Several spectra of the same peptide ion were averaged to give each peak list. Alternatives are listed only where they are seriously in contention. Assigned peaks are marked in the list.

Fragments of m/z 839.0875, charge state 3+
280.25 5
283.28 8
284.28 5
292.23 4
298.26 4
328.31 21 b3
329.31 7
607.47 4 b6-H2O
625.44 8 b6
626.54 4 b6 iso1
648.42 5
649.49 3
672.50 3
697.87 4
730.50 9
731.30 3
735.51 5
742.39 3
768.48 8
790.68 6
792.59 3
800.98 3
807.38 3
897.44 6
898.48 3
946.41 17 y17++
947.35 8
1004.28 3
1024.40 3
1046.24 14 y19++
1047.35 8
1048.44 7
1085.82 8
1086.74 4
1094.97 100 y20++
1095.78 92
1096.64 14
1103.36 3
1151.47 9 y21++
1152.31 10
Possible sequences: {"TLLPSLPLPEGWSSHLDTLGSKS[+79.9663]": "toss-up", "TLLPSLPLPEGWSSHLDTLGS[+79.9663]KS": "long shot", "TLLPSLPLPEGWSSHLDT[+79.9663]LGSKS": "long shot", "TLLPSLPLPEGWS[+79.9663]SHLDTLGSKS": "long shot"}
The doubt is over which residue is modified.

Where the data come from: Material from Plasmodium falciparum was analysed. Acquired with CID fragmentation. Expect fragment mass errors of up to 0.5 m/z.